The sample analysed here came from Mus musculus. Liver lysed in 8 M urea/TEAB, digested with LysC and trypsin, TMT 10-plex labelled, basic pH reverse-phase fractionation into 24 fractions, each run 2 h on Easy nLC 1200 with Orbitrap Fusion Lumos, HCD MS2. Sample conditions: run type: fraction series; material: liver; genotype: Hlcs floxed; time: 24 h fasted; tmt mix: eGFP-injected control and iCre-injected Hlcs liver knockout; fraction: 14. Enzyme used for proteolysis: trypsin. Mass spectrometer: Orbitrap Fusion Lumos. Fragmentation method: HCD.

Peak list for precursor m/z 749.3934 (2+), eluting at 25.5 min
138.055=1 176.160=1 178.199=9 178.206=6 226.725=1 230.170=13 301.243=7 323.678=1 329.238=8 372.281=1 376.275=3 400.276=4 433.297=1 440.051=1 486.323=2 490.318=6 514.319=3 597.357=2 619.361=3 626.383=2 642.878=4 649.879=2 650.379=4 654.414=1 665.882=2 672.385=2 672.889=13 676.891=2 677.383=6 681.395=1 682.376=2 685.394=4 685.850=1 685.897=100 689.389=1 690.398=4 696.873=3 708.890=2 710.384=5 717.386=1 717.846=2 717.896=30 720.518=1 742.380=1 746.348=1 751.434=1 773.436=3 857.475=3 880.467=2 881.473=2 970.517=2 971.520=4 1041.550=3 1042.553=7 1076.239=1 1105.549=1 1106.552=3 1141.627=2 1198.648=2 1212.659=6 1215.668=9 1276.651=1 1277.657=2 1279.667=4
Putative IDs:
* [TMT6plex]-VANM[Oxidation]M[Oxidation]AEGGK[TMT6plex] (confidence 90%)
Modified residues: a TMT 6/10/11-plex tag on the N-terminus, oxidation on M4, oxidation on M5 and a TMT 6/10/11-plex tag on K10
Chemical formula: C56[13C]8H110N14[15N]2O20S2
Monoisotopic mass: 1496.7733 Da
Error: -0.7 ppm
Intensity explained: 19%
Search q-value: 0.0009
Source protein: Phospholipase B-like 1 (Plbd1, Q8VCI0)
Residues: 329-338
Neutral mass: 1496.772 Da
What each peak is:
| m/z | ion |
|---|---|
| 230.170 | cleaved tag |
| 301.243 | a1 |
| 329.238 | b1 |
| 372.281 | a2 |
| 376.275 | y1 |
| 400.276 | b2 |
| 433.297 | y2 |
| 486.323 | a3 |
| 490.318 | y3 |
| 514.319 | b3 |
| 597.357 | b4-CH4SO |
| 619.361 | y4 |
| 672.385 | y5-H2O |
| 690.398 | y5 |
| 773.436 | y6-CH4SO |
| 1105.549 | y9-CH4SO |